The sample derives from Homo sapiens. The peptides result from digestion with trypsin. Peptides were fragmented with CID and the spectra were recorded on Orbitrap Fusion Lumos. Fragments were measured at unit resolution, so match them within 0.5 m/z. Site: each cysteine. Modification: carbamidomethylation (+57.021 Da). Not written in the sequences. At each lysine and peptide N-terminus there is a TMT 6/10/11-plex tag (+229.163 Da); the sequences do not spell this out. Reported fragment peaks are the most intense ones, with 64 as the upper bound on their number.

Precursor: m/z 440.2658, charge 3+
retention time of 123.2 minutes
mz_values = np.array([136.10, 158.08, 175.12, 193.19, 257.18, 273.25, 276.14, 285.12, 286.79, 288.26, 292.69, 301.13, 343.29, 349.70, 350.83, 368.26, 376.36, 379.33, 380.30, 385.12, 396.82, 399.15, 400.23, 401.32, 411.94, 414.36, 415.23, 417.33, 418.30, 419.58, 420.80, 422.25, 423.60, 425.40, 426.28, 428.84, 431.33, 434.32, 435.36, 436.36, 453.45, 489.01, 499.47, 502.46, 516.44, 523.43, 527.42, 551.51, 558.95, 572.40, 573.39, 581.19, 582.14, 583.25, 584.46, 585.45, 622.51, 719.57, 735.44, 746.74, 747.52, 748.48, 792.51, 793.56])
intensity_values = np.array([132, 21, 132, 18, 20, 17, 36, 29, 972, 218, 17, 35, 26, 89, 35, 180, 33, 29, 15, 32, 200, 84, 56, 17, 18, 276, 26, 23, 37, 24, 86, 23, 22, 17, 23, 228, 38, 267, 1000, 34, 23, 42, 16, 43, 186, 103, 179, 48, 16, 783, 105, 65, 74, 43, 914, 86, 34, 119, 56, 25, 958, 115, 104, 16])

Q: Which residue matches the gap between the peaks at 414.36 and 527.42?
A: The difference is 113.06, which corresponds to leucine or isoleucine (L/I), residue mass 113.08.

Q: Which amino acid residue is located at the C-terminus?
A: Residue: arginine (R).

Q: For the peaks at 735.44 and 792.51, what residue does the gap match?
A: The peaks are 57.07 apart, matching glycine (G) with residue mass 57.02.

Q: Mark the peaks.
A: Imm-Y (136.10) | y1 (175.12) | y4++ (286.79) | y2 (288.26) | b1 (343.29) | y5++ (368.26) | y6++ (396.82) | b2 (414.36) | b2 isotope (415.23) | y3-H2O (417.33) | y3-NH3 (418.30) | y3 (435.36) | y3 isotope (436.36) | y7++ (453.45) | y8++ (489.01) | b7++ (516.44) | b3 (527.42) | y4 (572.40) | y4 isotope (573.39) | b4 (584.46) | b4 isotope (585.45) | y5 (735.44) | b5 (747.52) | b5 isotope (748.48) | y6 (792.51) | y6 isotope (793.56)

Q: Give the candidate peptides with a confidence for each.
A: LALGYHFLR
How sure: 99%

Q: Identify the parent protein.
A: UV-stimulated scaffold protein A (UVSSA, Q2YD98), residues 131 to 139.

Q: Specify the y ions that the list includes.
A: y1, y2, y3, y4, y5, y6, y7 and y8.